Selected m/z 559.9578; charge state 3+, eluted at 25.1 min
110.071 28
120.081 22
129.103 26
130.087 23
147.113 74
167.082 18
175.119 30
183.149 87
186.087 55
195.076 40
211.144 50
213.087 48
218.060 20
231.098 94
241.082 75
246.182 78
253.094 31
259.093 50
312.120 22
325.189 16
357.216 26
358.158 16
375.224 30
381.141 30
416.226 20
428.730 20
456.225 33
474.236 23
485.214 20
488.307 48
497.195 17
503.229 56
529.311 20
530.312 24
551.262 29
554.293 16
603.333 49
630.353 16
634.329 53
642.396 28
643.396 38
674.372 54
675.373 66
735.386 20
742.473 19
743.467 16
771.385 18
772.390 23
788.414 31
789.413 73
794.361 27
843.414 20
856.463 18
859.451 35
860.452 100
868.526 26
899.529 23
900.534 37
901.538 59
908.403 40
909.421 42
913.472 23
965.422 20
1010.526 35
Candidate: QPFTPPPGPEQQQVK, almost certain
Modified residues: none
Molecular formula: C76H116N20O23
Calculated mass: 1676.8522 Da
Explained intensity: 18%
Bond coverage: 8 of 14
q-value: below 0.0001
Protein's organism: Bos taurus
Neutral mass: 1676.852 Da
Peak annotations: 246.182: y2; 147.113: y1; 1010.526: y9; 456.225: b4-H2O; 129.103: y1-H2O; 357.216: y3-NH3; 130.087: y1-NH3; 913.472: y8; 474.236: b4; 120.081: imm. F; 428.730: y7^2; 554.293: y10^2; 630.353: y5

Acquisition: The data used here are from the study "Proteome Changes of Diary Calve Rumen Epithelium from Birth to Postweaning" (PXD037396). Source organism: Bos taurus. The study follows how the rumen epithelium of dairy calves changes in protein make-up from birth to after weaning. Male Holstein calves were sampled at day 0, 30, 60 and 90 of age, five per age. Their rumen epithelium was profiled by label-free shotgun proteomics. Conditions of this sample: strain: Holstein; material: rumen epithelium. Cleaved with trypsin. Instrument: Q Exactive HF; fragmentation: HCD.